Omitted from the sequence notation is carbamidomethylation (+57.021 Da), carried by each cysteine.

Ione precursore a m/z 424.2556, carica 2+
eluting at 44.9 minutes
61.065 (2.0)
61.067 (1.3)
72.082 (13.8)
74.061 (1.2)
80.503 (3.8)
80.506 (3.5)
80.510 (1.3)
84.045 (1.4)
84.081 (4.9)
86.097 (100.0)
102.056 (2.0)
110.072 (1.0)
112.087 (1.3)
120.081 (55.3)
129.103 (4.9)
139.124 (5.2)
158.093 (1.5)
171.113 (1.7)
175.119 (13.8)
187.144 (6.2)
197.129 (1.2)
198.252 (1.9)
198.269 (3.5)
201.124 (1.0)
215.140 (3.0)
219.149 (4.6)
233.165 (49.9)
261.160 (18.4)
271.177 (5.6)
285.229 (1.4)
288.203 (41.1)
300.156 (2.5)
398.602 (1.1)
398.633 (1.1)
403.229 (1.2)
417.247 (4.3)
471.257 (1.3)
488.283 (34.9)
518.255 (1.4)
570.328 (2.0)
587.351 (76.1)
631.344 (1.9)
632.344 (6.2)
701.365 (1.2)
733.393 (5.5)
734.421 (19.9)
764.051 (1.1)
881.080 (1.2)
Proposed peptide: LFVAEIR 99%
Mods: none
Precursor error: +0.4 ppm
Intensity explained: 86%
Bond coverage: 6 of 6
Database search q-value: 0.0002
Observed mass: 846.497 Da
Peak assignments:
y1	175.12
y2	288.20
y3	417.25
y4	488.28
y5	587.35
y6	734.42
b2	261.16
y1-NH3	158.09
y2-NH3	271.18
y4-NH3	471.26
y5-NH3	570.33
a2	233.17
internal VA	171.11
internal VAE	300.16
immonium V	72.08
immonium E-H2O	84.05
immonium L/I	86.10
immonium E	102.06
immonium R-NH3	112.09
immonium F	120.08

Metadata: Taxonomy: Schistosoma mansoni. Recorded for this sample: material: esophageal fragment; time: adult, 45 days after mouse infection. The digestion used trypsin.